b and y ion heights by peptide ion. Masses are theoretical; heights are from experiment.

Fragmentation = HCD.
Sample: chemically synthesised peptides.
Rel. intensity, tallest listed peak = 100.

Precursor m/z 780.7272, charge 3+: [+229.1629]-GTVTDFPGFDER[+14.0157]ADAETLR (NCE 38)
175.119  44.0 = y1; 287.192  8.0 = b1; 288.203  5.0 = y2; 388.239  17.0 = b2; 389.251  19.0 = y3; 473.259  14.0 = y8++; 487.308  14.0 = b3; 518.293  2.0 = y4
537.781  100.0 = y9++; 588.355  8.0 = b4; 589.330  39.0 = y5; 595.294  2.0 = y10++; 697.339  2.0 = y12++; 703.382  88.0 = b5; 745.865  6.0 = y13++; 775.394  19.0 = y7
783.393  1.0 = b12++; 819.400  39.0 = y14++; 850.451  22.0 = b6; 876.426  10.0 = b14++; 876.913  11.0 = y15++; 911.944  1.0 = b15++; 927.437  2.0 = y16++; 976.465  6.0 = b16++
976.971  8.0 = y17++; 1004.525  4.0 = b8; 1026.989  4.0 = b17++; 1027.495  4.0 = y18++; 1074.554  2.0 = y9; 1083.531  4.0 = b18++; 1266.620  9.0 = b10; 1395.663  1.0 = b11

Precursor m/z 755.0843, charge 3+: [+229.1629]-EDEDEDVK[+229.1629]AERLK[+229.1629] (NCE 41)
323.234  14.0 = y3++; 359.213  33.0 = b1; 376.276  70.0 = y1; 474.240  60.0 = b2; 489.360  15.0 = y2; 601.903  6.0 = y6++; 603.282  20.0 = b3; 645.461  10.0 = y3
651.437  100.0 = y7++; 708.951  11.0 = y8++; 709.856  8.0 = b8++; 718.309  63.0 = b4; 773.472  28.0 = y9++; 774.503  7.0 = y4; 830.985  9.0 = y10++; 845.541  9.0 = y5
847.352  16.0 = b5; 887.947  6.0 = b11++; 895.507  9.0 = y11++; 953.020  7.0 = y12++; 962.379  50.0 = b6

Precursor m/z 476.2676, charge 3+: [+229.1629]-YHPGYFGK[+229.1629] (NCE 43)
265.650  13.0 = b2++; 314.176  4.0 = b3++; 342.687  13.0 = b4++; 376.276  18.0 = y1; 393.234  94.0 = b1; 433.297  69.0 = y2; 530.292  100.0 = b2; 580.366  44.0 = y3
627.345  1.0 = b3; 684.367  3.0 = b4; 743.429  9.0 = y4; 800.450  15.0 = y5; 897.503  2.0 = y6

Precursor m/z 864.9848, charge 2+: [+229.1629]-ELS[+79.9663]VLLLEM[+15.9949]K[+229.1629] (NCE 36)
359.213  100.0 = b1; 376.276  58.0 = y1; 472.297  42.0 = b2; 523.311  12.0 = y2; 652.354  6.0 = y3; 765.438  7.0 = y4; 851.448  6.0 = b5; 878.522  6.0 = y5
964.532  6.0 = b6; 991.606  4.0 = y6; 1077.616  4.0 = b7; 1090.674  2.0 = y7

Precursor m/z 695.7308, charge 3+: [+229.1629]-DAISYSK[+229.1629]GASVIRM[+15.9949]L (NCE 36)
345.197  100.0 = b1; 416.234  75.0 = b2; 529.318  50.0 = b3; 612.355  50.0 = b7++; 616.350  50.0 = b4; 640.866  25.0 = b8++; 676.385  50.0 = b9++; 719.901  100.0 = b10++
769.435  100.0 = b11++; 825.977  75.0 = b12++

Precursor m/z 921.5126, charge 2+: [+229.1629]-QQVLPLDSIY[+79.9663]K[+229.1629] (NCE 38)
358.229  48.0 = b1; 376.276  33.0 = y1; 486.287  82.0 = b2; 572.796  2.0 = y7++; 585.356  100.0 = b3; 619.305  29.0 = y2; 698.440  98.0 = b4; 732.389  8.0 = y3
795.493  4.0 = b5; 819.422  55.0 = y4; 908.577  7.0 = b6; 934.448  14.0 = y5; 1023.604  28.0 = b7; 1047.532  6.0 = y6; 1110.636  5.0 = b8; 1144.585  69.0 = y7
1223.720  3.0 = b9; 1257.669  14.0 = y8; 1356.738  5.0 = y9; 1466.749  3.0 = b10

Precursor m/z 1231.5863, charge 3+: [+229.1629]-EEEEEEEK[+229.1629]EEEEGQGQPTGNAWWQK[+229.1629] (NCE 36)
359.213  16.0 = b1; 376.276  51.0 = y1; 488.255  15.0 = b2; 504.334  48.0 = y2; 617.298  14.0 = b3; 658.851  13.0 = y9++; 690.414  70.0 = y3; 745.867  14.0 = b8++
746.341  13.0 = b4; 810.388  22.0 = b9++; 874.909  29.0 = b10++; 875.383  29.0 = b5; 876.493  41.0 = y4; 939.431  36.0 = b11++; 947.530  24.0 = y5; 1003.952  35.0 = b12++
1004.426  31.0 = b6; 1032.463  22.0 = b13++; 1061.573  9.0 = y6; 1096.492  42.0 = b14++; 1118.594  30.0 = y7; 1125.003  36.0 = b15++; 1189.032  100.0 = b16++; 1219.642  10.0 = y8
1280.645  7.0 = y18++; 1316.695  84.0 = y9; 1345.167  5.0 = y19++; 1373.614  17.0 = b20++; 1409.133  13.0 = b21++; 1686.855  6.0 = y13

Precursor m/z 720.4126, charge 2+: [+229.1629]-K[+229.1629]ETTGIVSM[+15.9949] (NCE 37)
166.053  23.0 = y1; 253.085  25.0 = y2; 352.154  1.0 = y3; 459.787  13.0 = b4++; 488.297  100.0 = b5++; 544.839  100.0 = b6++; 587.428  7.0 = b1; 594.374  50.0 = b7++
637.890  16.0 = b8++; 716.471  6.0 = b2; 817.518  4.0 = b3; 918.566  7.0 = b4; 975.588  43.0 = b5; 1088.672  35.0 = b6; 1187.740  9.0 = b7